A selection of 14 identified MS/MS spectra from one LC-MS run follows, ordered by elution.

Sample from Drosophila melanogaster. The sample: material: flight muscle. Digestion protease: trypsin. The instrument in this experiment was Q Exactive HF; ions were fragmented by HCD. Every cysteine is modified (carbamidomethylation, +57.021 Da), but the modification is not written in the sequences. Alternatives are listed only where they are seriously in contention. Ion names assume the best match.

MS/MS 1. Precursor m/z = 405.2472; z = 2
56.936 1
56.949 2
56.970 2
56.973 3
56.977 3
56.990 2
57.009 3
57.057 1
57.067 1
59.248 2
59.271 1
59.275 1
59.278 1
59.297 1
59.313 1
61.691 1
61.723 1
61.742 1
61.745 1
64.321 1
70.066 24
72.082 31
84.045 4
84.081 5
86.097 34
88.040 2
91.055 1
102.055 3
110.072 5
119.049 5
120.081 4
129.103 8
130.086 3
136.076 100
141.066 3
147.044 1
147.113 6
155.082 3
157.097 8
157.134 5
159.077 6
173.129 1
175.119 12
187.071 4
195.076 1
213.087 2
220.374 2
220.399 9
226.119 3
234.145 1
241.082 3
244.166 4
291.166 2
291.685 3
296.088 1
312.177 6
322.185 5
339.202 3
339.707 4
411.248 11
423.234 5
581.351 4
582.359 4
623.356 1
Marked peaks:
147.113 → y1
244.166 → y2
582.359 → y5
291.685 → y5++
157.097 → b2
130.086 → y1-NH3
129.103 → a2
226.119 → GAP internal
339.202 → PQL internal
70.066 → imm. P
72.082 → imm. V
84.045 → imm. Q-NH3
84.081 → imm. K-NH3
86.097 → imm. L/I
Rank 1: VGAPQLPK
Certainty: 0.95
Other contenders: none in contention
Elemental formula: C37H64N10O10
Cleavages seen: 4 of 7
Taxon: Drosophila melanogaster
Order not shown by the fragments: V1-G2, P4-L6

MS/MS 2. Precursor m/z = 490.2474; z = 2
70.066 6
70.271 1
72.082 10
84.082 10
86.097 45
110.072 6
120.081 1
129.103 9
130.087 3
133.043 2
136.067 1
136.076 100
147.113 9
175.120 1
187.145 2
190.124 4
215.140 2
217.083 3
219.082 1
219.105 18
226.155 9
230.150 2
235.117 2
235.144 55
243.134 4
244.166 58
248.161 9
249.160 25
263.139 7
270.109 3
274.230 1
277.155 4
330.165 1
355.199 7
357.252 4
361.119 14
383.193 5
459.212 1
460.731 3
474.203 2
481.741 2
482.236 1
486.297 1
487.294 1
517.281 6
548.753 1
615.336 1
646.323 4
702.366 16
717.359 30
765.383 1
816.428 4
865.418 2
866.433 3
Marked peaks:
147.113 → y1
244.166 → y2
357.252 → y3
517.281 → y4
646.323 → y5
717.359 → y6
816.428 → y7
263.139 → b2
129.103 → y1-H2O
130.087 → y1-NH3
226.155 → y2-H2O
235.144 → a2
481.741 → parent-NH3++
361.119 → AEC internal
474.203 → AECL internal
70.066 → imm. P
72.082 → imm. V
84.082 → imm. K-NH3
86.097 → imm. L/I
133.043 → imm. C(cam)
136.076 → imm. Y
Rank 1: YVAECLPK
Certainty: 0.90
Other contenders: none in contention
Elemental formula: C44H70N10O13S
Cleavages seen: 7 of 7
Taxon: Drosophila melanogaster
Order not shown by the fragments: none

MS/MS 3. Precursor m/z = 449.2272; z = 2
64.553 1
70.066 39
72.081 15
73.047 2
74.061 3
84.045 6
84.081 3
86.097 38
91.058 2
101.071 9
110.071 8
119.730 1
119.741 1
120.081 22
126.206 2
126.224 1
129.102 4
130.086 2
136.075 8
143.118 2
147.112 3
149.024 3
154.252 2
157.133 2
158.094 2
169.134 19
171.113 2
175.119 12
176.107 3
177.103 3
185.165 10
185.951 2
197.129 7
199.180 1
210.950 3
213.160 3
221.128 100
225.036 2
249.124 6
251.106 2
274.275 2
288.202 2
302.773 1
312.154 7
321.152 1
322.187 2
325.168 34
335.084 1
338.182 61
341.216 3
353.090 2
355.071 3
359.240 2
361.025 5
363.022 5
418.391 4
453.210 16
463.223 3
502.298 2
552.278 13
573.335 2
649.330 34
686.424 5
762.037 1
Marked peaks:
175.119 → y1
338.182 → y2
453.210 → y3
552.278 → y4
649.330 → y5
325.168 → y5++
249.124 → b2
158.094 → y1-NH3
321.152 → y2-NH3
74.061 → a1
221.128 → a2
169.134 → PV-CO internal
197.129 → PV internal
312.154 → PVD internal
70.066 → imm. P
72.081 → imm. V
120.081 → imm. F
136.075 → imm. Y
Rank 1: TFPVDYR
Certainty: 0.99
Other contenders: none in contention
Elemental formula: C42H60N10O12
Cleavages seen: 5 of 6
Order not shown by the fragments: T1-F2

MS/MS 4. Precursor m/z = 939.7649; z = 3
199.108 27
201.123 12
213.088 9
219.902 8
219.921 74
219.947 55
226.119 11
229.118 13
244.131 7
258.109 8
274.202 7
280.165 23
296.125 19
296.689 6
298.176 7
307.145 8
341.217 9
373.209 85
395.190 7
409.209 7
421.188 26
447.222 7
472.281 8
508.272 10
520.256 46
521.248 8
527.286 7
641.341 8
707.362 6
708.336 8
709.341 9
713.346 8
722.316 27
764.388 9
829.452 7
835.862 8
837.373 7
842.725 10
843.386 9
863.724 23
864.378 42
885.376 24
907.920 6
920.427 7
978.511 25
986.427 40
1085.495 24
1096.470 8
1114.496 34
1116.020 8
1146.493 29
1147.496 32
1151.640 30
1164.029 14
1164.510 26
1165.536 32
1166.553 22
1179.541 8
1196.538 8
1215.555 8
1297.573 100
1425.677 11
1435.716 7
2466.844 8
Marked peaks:
307.145 → y2
421.188 → y4
520.256 → y5
722.316 → y7
885.376 → y8
986.427 → y9
1085.495 → y10
1297.573 → y12
1425.677 → y13
713.346 → y13++
1146.493 → y20++
863.724 → y23+++
229.118 → b2
1114.496 → y20-CH4SO++
409.209 → b4-H2O
508.272 → b5-H2O
907.920 → b16-NH3++
201.123 → a2
298.176 → a3
Rank 1: IDPTVTM[Oxidation]M[Oxidation]QVEDKPDVTYSDVGGCK
Certainty: 0.90
Other contenders: none in contention
Elemental formula: C117H189N29O45S3
Cleavages seen: 11 of 24
Taxon: Drosophila melanogaster
Order not shown by the fragments: I1-D2, P3-V5, T6-D12, P14-D15, S19-D20, C24-K25

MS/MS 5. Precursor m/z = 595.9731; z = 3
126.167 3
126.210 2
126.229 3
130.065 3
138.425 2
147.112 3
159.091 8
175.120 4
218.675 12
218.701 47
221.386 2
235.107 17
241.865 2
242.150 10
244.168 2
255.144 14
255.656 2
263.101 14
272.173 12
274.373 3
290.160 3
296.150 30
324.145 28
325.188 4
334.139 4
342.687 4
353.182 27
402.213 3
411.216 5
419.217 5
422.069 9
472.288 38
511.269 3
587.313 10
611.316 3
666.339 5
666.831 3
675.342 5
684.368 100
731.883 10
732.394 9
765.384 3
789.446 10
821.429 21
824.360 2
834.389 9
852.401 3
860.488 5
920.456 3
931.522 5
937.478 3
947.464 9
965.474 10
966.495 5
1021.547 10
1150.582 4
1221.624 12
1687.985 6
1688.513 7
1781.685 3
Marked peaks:
175.120 → y1
272.173 → y2
472.288 → y4
587.313 → y5
684.368 → y6
342.687 → y6++
821.429 → y7
411.216 → y7++
1021.547 → y9
511.269 → y9++
1150.582 → y10
1221.624 → y11
611.316 → y11++
675.342 → y12++
731.883 → y13++
324.145 → b2
852.401 → b7
965.474 → b8
255.144 → y2-NH3
402.213 → y7-H2O++
666.339 → y12-H2O++
666.831 → y12-NH3++
419.217 → b3-H2O
834.389 → b7-H2O
947.464 → b8-H2O
296.150 → a2
242.150 → LQ internal
159.091 → imm. W
Rank 1: HWLQAESLHPDSLPR
Certainty: 0.99
Other contenders: none in contention
Elemental formula: C80H120N24O23
Cleavages seen: 12 of 14
Taxon: Drosophila melanogaster
Order not shown by the fragments: H1-W2, S12-L13

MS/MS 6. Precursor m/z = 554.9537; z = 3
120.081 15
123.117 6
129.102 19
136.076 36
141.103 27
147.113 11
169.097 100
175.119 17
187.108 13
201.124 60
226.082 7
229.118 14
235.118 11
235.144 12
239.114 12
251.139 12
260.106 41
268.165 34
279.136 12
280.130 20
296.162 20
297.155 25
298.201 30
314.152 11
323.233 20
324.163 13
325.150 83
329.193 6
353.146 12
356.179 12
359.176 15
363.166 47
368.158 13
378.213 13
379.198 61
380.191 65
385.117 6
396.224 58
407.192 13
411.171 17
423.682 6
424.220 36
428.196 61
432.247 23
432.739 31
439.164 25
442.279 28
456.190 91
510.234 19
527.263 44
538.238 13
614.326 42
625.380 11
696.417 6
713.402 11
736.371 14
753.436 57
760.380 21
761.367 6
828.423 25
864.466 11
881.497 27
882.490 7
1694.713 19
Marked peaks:
175.119 → y1
329.193 → y3
442.279 → y4
614.326 → y6
713.402 → y7
828.423 → y8
239.114 → b2
368.158 → b3
736.371 → b7
Rank 1: THEPLTGVDVGDIGPR
Certainty: 0.90
Other contenders: none in contention
Elemental formula: C71H115N21O25
Cleavages seen: 9 of 15
Taxon: Drosophila melanogaster
Order not shown by the fragments: T1-H2, P4-G7, G11-D12, G14-P15

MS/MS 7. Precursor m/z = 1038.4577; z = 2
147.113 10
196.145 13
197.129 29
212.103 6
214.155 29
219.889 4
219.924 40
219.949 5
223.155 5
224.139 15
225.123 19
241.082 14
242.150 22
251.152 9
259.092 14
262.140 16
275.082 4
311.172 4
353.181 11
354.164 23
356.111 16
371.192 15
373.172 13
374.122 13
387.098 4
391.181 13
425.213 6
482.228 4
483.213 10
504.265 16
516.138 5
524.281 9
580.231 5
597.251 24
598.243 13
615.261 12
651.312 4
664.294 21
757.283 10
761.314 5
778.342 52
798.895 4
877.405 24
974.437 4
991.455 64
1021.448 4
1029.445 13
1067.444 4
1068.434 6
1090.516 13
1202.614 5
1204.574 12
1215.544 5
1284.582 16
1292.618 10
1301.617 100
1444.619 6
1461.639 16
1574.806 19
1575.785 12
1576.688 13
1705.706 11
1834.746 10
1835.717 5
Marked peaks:
147.113 → y1
262.140 → y2
391.181 → y3
504.265 → y4
664.294 → y5
778.342 → y6
877.405 → y7
991.455 → y8
1090.516 → y9
1204.574 → y10
1301.617 → y11
651.312 → y11++
1461.639 → y12
1576.688 → y13
1705.706 → y14
1834.746 → y15
974.437 → y16++
242.150 → b2
371.192 → b3
615.261 → b5
373.172 → y3-H2O
761.314 → y6-NH3
1284.582 → y11-NH3
1444.619 → y12-NH3
224.139 → b2-H2O
225.123 → b2-NH3
353.181 → b3-H2O
354.164 → b3-NH3
482.228 → b4-H2O
483.213 → b4-NH3
597.251 → b5-H2O
598.243 → b5-NH3
757.283 → b6-H2O
1067.444 → b9-H2O
1068.434 → b9-NH3
214.155 → a2
1029.445 → parent-H2O++
212.103 → PN internal
241.082 → EE-H2O internal
259.092 → EE internal
275.082 → NC internal
311.172 → PNV internal
356.111 → EED-H2O internal
374.122 → EED internal
425.213 → PNVN internal
524.281 → PNVNV internal
Rank 1: QLEEDCPNVNVNCLEDK
Certainty: 0.99
Other contenders: none in contention
Elemental formula: C83H134N24O34S2
Cleavages seen: 16 of 16
Taxon: Drosophila melanogaster
Order not shown by the fragments: none

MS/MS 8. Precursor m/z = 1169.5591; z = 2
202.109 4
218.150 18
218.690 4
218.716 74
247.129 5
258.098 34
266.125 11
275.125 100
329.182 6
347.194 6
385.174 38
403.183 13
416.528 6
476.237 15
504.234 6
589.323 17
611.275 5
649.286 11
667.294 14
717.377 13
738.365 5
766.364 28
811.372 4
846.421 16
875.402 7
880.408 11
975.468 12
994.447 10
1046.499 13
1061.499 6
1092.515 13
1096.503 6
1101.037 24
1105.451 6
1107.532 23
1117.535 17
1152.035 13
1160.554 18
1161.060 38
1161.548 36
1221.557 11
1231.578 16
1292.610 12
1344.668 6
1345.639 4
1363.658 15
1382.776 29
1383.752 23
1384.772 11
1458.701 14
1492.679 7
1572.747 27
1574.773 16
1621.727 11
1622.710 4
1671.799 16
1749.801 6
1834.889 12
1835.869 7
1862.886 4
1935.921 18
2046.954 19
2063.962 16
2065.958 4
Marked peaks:
218.150 → y2
347.194 → y3
476.237 → y4
589.323 → y5
717.377 → y6
846.421 → y7
975.468 → y8
1046.499 → y9
1117.535 → y10
1231.578 → y11
1344.668 → y12
1458.701 → y13
1572.747 → y14
1671.799 → y15
1834.889 → y16
1935.921 → y17
2063.962 → y18
1101.037 → y19++
275.125 → b2
403.183 → b3
504.234 → b4
667.294 → b5
766.364 → b6
880.408 → b7
994.447 → b8
1107.532 → b9
1221.557 → b10
1292.610 → b11
1363.658 → b12
1492.679 → b13
1621.727 → b14
811.372 → b14++
1749.801 → b15
875.402 → b15++
1862.886 → b16
1096.503 → b19++
329.182 → y3-H2O
2046.954 → y18-NH3
1092.515 → y19-NH3++
385.174 → b3-H2O
649.286 → b5-H2O
1345.639 → b12-H2O
247.129 → a2
738.365 → a6
1160.554 → parent-H2O++
1161.060 → parent-NH3++
266.125 → HQ internal
Rank 1: HHQTYVNNLNAAEEQLEEAK
Certainty: 0.99
Other contenders: none in contention
Elemental formula: C99H152N30O36
Cleavages seen: 19 of 19
Taxon: Drosophila melanogaster
Order not shown by the fragments: none

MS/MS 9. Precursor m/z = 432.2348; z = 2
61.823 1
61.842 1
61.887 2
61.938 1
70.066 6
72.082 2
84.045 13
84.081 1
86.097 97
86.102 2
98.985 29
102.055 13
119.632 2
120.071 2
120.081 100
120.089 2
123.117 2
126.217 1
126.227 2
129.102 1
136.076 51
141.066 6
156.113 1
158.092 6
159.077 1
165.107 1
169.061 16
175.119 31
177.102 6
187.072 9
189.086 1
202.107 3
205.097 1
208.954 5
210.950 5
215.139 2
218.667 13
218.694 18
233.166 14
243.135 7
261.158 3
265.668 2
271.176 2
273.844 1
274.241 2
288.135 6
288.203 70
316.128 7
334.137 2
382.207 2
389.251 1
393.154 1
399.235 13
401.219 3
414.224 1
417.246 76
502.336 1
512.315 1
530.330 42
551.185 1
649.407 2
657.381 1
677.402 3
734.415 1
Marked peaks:
175.119 → y1
288.203 → y2
417.246 → y3
530.330 → y4
265.668 → y4++
677.402 → y5
734.415 → y6
187.072 → b2
334.137 → b3
158.092 → y1-NH3
271.176 → y2-NH3
399.235 → y3-H2O
512.315 → y4-H2O
169.061 → b2-H2O
316.128 → b3-H2O
102.055 → a1
159.077 → a2
177.102 → GF-CO internal
205.097 → GF internal
215.139 → LE-CO internal
233.166 → FL-CO internal
243.135 → LE internal
261.158 → FL internal
84.045 → imm. E-H2O
86.097 → imm. L/I
120.081 → imm. F
Rank 1: EGFLELR
Certainty: 0.99
Other contenders: none in contention
Elemental formula: C39H62N10O12
Cleavages seen: 6 of 6
Taxon: Drosophila melanogaster
Order not shown by the fragments: none

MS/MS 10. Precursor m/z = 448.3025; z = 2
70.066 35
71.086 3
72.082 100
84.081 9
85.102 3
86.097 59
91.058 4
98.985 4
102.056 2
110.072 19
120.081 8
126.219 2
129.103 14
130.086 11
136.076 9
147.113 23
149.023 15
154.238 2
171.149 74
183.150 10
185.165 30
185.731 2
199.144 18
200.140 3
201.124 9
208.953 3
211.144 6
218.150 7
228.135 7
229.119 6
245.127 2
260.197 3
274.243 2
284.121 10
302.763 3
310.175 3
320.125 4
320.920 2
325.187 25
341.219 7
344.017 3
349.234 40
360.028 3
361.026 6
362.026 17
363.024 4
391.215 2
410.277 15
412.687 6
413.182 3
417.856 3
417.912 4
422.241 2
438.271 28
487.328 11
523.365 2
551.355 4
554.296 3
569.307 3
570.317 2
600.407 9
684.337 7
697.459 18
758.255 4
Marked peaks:
147.113 → y1
260.197 → y2
487.328 → y4
600.407 → y5
697.459 → y6
349.234 → y6++
199.144 → b2
129.103 → y1-H2O
130.086 → y1-NH3
171.149 → a2
183.150 → PL-CO internal
200.140 → LN-CO internal
211.144 → PL internal
228.135 → LN internal
325.187 → PLN internal
341.219 → LNL internal
438.271 → PLNL internal
551.355 → PLNLI internal
70.066 → imm. P
72.082 → imm. V
84.081 → imm. K-NH3
86.097 → imm. L/I
Rank 1: VVPLNLIK
Certainty: 0.95
Other contenders: none in contention
Elemental formula: C43H78N10O10
Cleavages seen: 5 of 7
Taxon: Drosophila melanogaster
Order not shown by the fragments: N5-L6

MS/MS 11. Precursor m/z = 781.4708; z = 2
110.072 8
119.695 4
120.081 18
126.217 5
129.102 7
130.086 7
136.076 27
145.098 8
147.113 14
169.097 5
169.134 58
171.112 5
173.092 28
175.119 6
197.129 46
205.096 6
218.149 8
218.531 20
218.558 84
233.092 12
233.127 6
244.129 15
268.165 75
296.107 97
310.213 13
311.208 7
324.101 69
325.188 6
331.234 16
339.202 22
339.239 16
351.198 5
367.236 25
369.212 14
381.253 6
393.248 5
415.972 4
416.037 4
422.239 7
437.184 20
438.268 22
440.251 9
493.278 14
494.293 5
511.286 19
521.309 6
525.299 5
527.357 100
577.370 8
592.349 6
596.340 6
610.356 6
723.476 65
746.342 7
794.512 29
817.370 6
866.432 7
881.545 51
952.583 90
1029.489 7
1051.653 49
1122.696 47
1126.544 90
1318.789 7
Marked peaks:
147.113 → y1
218.149 → y2
331.234 → y3
527.357 → y5
723.476 → y7
794.512 → y8
881.545 → y9
952.583 → y10
1051.653 → y11
1122.696 → y12
173.092 → b2
244.129 → b3
440.251 → b5
511.286 → b6
610.356 → b7
129.102 → y1-H2O
130.086 → y1-NH3
422.239 → b5-H2O
493.278 → b6-H2O
592.349 → b7-H2O
145.098 → a2
169.097 → AP internal
169.134 → PV-CO internal
171.112 → VA internal
197.129 → PV internal
268.165 → APV internal
310.213 → PVL internal
339.202 → AAPV internal
367.236 → PVAV internal
381.253 → PVLA internal
393.248 → PVPV internal
438.268 → PVAVA internal
525.299 → PVAVAS internal
577.370 → PVPVLA internal
Rank 1: TAAPVAVASAPVPVLAK
Certainty: 0.99
Other contenders: none in contention
Elemental formula: C72H124N18O20
Cleavages seen: 12 of 16
Taxon: Drosophila melanogaster
Order not shown by the fragments: T1-A2, P4-V5, P11-V12, P13-V14

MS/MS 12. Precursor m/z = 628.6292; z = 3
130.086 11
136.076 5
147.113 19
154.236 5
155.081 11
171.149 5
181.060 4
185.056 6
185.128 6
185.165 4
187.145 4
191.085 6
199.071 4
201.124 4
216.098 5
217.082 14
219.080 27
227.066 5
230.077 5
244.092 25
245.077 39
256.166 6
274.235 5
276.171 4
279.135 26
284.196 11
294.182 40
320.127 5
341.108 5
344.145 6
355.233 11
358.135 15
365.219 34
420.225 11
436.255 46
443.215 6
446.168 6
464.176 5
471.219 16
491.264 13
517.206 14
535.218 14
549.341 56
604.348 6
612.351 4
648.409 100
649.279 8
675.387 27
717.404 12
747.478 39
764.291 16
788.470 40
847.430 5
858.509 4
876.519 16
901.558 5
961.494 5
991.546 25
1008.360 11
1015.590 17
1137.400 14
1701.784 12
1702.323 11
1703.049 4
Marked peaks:
147.113 → y1
294.182 → y2
365.219 → y3
436.255 → y4
549.341 → y5
648.409 → y6
747.478 → y7
876.519 → y8
991.546 → y9
219.080 → b2
320.127 → b3
464.176 → b5
535.218 → b6
764.291 → b8
1008.360 → b10
1137.400 → b11
130.086 → y1-NH3
276.171 → y2-H2O
858.509 → y8-H2O
155.081 → b2-CH4SO
446.168 → b5-H2O
471.219 → b6-CH4SO
517.206 → b6-H2O
191.085 → a2
185.128 → IA internal
216.098 → SGA internal
217.082 → DE-CO internal
227.066 → DE-H2O internal
230.077 → ND internal
245.077 → DE internal
256.166 → IAA internal
284.196 → VIA internal
344.145 → DEV internal
355.233 → VIAA internal
358.135 → GAND internal
443.215 → DEVV internal
Rank 1: M[Oxidation]ATSGANDEDEVVIAAFK
Certainty: 0.99
Other contenders: none in contention
Elemental formula: C79H126N20O31S
Cleavages seen: 14 of 17
Order not shown by the fragments: M1-A2, S4-G5, N7-D8

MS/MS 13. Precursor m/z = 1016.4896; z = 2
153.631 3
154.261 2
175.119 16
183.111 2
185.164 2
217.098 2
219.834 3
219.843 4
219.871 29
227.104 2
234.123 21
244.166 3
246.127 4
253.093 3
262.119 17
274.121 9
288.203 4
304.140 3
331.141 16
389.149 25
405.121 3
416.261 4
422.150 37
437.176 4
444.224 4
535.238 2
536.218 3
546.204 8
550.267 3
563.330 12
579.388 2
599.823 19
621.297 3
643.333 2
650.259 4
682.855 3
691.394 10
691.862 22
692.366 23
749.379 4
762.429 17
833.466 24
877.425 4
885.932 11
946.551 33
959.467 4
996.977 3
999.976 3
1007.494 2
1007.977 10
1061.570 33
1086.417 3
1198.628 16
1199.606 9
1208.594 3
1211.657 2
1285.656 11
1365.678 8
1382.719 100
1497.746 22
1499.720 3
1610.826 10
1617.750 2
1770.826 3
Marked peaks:
175.119 → y1
288.203 → y2
416.261 → y3
563.330 → y4
691.394 → y5
762.429 → y6
833.466 → y7
946.551 → y8
1061.570 → y9
1198.628 → y10
599.823 → y10++
1285.656 → y11
643.333 → y11++
1382.719 → y12
691.862 → y12++
1497.746 → y13
749.379 → y13++
1610.826 → y14
885.932 → y15++
959.467 → y16++
262.119 → b2
422.150 → b3
535.238 → b4
650.259 → b5
1086.417 → b9
1365.678 → y12-NH3
682.855 → y12-H2O++
877.425 → y15-NH3++
405.121 → b3-NH3
234.123 → a2
1007.494 → parent-H2O++
1007.977 → parent-NH3++
246.127 → CL-CO internal
253.093 → HD internal
274.121 → CL internal
389.149 → CLD internal
437.176 → DPSH internal
536.218 → FCLD internal
621.297 → PSHDLA internal
692.366 → y12++ M+1
Rank 1: NFCLDPSHDLAAQFQIR
Certainty: 0.99
Other contenders: none in contention
Elemental formula: C89H134N26O27S
Cleavages seen: 16 of 16
Taxon: Drosophila melanogaster
Order not shown by the fragments: none

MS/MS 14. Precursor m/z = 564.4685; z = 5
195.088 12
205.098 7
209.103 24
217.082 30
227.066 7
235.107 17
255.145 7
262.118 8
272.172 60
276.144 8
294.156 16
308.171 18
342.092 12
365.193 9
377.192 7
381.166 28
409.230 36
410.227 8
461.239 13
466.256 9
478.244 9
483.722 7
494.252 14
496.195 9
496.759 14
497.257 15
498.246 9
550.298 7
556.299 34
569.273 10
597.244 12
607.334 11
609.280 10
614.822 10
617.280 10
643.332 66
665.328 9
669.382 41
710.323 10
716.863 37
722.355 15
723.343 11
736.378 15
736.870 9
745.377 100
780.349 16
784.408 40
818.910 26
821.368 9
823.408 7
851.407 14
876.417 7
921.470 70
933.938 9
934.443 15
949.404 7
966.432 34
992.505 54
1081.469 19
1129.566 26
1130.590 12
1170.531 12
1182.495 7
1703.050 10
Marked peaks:
272.172 → y2
409.230 → y3
556.299 → y4
669.382 → y5
784.408 → y6
921.470 → y7
461.239 → y7++
992.505 → y8
496.759 → y8++
1129.566 → y9
377.192 → y9+++
614.822 → y10++
643.332 → y11++
716.863 → y12++
478.244 → y12+++
745.377 → y13++
497.257 → y13+++
818.910 → y14++
876.417 → y15++
933.938 → y16++
217.082 → b2
597.244 → b5
710.323 → b6
823.408 → b7
1182.495 → b10
255.145 → y2-NH3
736.378 → y13-H2O++
736.870 → y13-NH3++
934.443 → b8-H2O
195.088 → GH internal
205.098 → FG internal
209.103 → HA internal
262.118 → GFG internal
294.156 → GVH internal
308.171 → GHL internal
365.193 → GVHA internal
381.166 → WGH internal
494.252 → WGHL internal
496.195 → DWGH internal
Rank 1: TDWGHLLEDDFGFGVHAHDLFHPR
Certainty: 0.99
Other contenders: none in contention
Elemental formula: C130H176N36O36
Cleavages seen: 19 of 23
Taxon: Drosophila melanogaster
Order not shown by the fragments: T1-D2, W3-H5, P23-R24